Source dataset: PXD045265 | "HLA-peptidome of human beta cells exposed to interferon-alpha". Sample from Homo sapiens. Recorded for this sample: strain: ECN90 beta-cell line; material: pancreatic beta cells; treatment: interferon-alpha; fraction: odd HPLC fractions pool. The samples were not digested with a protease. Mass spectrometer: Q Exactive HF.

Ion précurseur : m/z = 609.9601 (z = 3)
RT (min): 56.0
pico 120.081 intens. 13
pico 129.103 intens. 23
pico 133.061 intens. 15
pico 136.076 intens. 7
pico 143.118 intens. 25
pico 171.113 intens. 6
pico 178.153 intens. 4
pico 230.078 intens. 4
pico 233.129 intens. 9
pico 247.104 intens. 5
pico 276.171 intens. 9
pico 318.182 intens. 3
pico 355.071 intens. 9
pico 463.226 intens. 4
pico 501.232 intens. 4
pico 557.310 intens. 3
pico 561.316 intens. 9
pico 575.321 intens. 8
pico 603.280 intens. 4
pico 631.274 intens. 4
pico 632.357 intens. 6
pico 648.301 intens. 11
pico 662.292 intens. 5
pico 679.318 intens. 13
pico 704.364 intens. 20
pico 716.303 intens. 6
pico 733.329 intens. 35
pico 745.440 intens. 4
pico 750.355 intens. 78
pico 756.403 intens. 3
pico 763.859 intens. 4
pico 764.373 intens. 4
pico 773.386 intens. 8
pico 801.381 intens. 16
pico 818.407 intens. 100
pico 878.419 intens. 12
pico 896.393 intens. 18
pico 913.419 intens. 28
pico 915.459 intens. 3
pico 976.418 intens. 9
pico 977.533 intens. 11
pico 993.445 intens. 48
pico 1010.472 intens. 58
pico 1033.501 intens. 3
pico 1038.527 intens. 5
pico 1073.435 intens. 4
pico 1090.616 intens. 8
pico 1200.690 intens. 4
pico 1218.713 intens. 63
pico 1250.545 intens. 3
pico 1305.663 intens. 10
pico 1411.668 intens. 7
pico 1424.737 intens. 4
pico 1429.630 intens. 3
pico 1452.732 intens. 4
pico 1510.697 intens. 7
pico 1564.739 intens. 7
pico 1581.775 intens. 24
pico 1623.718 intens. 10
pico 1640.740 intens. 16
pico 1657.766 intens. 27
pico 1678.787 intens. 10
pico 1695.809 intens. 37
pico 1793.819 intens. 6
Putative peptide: GLFKEENPYARFENN - near certain
Mods: none
Elemental formula: C82H118N22O26
Calculated mass: 1826.8588 Da
Error: -0.2 ppm
Backbone bonds with an ion: 12 of 14
Protein: Pituitary tumor-transforming gene 1 protein-interacting protein (PTTG1IP, P53801)
Precursor neutral mass: 1826.858 Da
Residues whose order the peaks leave open: G1-L2, K4-E5
Ions assigned: y1 at 133.061, y2 at 247.104, y5 at 679.318, y6 at 750.355, y7 at 913.419, y8 at 1010.472, y12 at 1510.697, y13 at 1657.766, b2 at 171.113, b3 at 318.182, b5 at 575.321, b6 at 704.364, b7 at 818.407, b8 at 915.459, b11 at 1305.663, b12 at 1452.732, b13 at 1581.775, b14 at 1695.809, y2-17 at 230.078, y5-17 at 662.292, y6-17 at 733.329, y7-17 at 896.393, y8-17 at 993.445, y13-17 at 1640.740, b5-18 at 557.310, b7-17 at 801.381, b13-17 at 1564.739, b14-17 at 1678.787, a2 at 143.118, a12 at 1424.737, int FK at 276.171, int KEEN at 501.232, int PYARFE at 764.373, imm. F at 120.081, imm. Y at 136.076